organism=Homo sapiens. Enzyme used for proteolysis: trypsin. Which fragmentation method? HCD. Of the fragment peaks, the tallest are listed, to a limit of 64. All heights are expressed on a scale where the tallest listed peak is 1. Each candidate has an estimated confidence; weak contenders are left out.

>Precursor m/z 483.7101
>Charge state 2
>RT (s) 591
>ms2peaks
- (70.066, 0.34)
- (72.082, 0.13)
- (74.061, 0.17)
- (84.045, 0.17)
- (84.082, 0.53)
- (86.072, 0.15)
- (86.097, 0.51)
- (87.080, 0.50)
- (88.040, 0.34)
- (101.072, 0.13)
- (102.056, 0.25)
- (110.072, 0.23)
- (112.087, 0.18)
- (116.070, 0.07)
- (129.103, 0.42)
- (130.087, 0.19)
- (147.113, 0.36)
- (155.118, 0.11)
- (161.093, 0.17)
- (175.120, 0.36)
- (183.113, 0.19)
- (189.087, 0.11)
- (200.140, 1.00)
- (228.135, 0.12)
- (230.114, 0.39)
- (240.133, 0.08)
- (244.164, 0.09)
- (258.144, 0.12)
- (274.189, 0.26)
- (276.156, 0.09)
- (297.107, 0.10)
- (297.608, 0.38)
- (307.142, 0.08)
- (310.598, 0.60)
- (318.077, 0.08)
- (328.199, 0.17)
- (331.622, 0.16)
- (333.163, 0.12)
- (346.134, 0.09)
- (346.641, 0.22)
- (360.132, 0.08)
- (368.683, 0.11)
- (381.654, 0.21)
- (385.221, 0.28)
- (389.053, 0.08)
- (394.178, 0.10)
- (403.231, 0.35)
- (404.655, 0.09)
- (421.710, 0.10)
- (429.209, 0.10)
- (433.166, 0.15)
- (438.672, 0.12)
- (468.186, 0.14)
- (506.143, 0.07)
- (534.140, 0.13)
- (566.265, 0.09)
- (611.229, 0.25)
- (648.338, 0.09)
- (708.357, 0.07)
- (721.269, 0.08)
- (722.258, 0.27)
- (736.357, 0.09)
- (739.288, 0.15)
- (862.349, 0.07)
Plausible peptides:
1) NIQGC[Carbamidomethyl]SC[Carbamidomethyl]K (prob. 99%)
Modified residues: carbamidomethylation on C5 and carbamidomethylation on C7
Bond coverage: 5 of 7
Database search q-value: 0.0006
Neutral mass: 965.406 Da
Residues whose order the peaks leave open: N1-I2, G4-C5
Assigned peaks:
y1: 147.113
y2: 307.142
y3: 394.178
y5: 611.229
y6: 739.288
b2: 228.135
y1-H2O: 129.103
y1-NH3: 130.087
y5-NH3(2+): 297.608
y6-NH3: 722.258
a2: 200.140
a3: 328.199
immonium Q-NH3: 84.045
immonium K-NH3: 84.082
immonium L/I: 86.097
immonium Q: 101.072